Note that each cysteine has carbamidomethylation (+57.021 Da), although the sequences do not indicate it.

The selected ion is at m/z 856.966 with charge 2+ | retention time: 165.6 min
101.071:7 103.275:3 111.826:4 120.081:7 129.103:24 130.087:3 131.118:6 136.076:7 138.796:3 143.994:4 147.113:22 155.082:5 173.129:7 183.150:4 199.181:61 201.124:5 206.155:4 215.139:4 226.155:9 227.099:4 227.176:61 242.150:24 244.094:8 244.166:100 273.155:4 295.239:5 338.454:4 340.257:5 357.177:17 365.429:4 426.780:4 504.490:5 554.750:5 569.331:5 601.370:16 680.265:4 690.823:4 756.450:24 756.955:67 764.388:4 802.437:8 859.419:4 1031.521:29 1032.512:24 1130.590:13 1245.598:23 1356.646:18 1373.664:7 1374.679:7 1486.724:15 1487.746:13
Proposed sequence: IILQDVNDNSPFIPK (prob. 99%)
Mods: none; Formula: C78H125N19O24; Calculated monoisotopic mass: 1711.9145 Da; Intensity explained: 66%; Bonds covered: 9 of 14; Protein match: Desmocollin-2 (DSC2, Q02487); Location: 565-579; Observed mass: 1711.917 Da
Identified fragments: 101.071 [imm. Q], 120.081 [imm. F], 129.103 [y1-H2O], 130.087 [y1-NH3], 147.113 [y1], 199.181 [a2], 226.155 [y2-H2O], 227.176 [b2], 242.150 [int LQ], 244.094 [int QD], 244.166 [y2], 340.257 [b3], 357.177 [int LQD], 601.370 [y5], 802.437 [y7], 1031.521 [y9], 1130.590 [y10], 1245.598 [y11], 1356.646 [y12-NH3], 1373.664 [y12], 1486.724 [y13]

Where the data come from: The origin of the sample is Homo sapiens. Experimental condition: method: Q Exactive, LC-MS/MS. Fragmentation | HCD.